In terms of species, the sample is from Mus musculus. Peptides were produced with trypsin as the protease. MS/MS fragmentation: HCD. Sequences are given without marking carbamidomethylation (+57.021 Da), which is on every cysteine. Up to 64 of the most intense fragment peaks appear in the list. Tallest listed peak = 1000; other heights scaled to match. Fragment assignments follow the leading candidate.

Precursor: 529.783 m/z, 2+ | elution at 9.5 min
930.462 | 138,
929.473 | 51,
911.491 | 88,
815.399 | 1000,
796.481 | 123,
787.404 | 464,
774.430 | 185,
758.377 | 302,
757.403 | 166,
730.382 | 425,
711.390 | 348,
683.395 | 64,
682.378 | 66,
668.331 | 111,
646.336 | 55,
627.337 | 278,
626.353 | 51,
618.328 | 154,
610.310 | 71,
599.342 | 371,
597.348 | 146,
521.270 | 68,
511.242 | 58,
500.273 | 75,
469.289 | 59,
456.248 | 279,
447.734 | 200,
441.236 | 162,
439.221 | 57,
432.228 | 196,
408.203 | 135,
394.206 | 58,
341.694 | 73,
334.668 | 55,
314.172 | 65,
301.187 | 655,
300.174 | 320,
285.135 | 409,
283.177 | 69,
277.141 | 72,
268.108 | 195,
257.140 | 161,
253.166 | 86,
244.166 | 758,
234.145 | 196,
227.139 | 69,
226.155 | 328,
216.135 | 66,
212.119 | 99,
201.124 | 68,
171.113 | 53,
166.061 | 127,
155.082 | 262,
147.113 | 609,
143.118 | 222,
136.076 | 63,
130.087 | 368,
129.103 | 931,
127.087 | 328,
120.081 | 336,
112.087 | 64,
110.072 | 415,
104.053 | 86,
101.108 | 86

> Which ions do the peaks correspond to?
  101.108 K immonium
  104.053 M immonium
  110.072 H immonium
  112.087 R-17 immonium
  120.081 F immonium
  127.087 internal-GP-28
  129.103 y(1)-18
  130.087 y(1)-17
  147.113 y(1)
  155.082 internal-GP
  226.155 y(2)-18
  227.139 y(2)-17
  244.166 y(2)
  257.140 a(2)
  283.177 y(3)-18
  285.135 b(2)
  301.187 y(3)
  314.172 b(5)^2+
  408.203 b(7)^2+
  432.228 y(4)
  441.236 b(3)
  447.734 y(8)-17^2+
  456.248 y(8)^2+
  511.242 b(4)-17
  521.270 parent-17^2+
  599.342 a(5)
  610.310 b(5)-17
  618.328 y(6)
  627.337 b(5)
  730.382 a(6)
  757.403 y(7)-17
  758.377 b(6)
  774.430 y(7)
  787.404 a(7)
  815.399 b(7)
  911.491 y(8)

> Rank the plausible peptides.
{"FHRSVMGPK": "very strong"}

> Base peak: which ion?
The ion observed at m/z 815.399 is b(7). It represents the first 7 residues (FHRSVMG), charge 1+.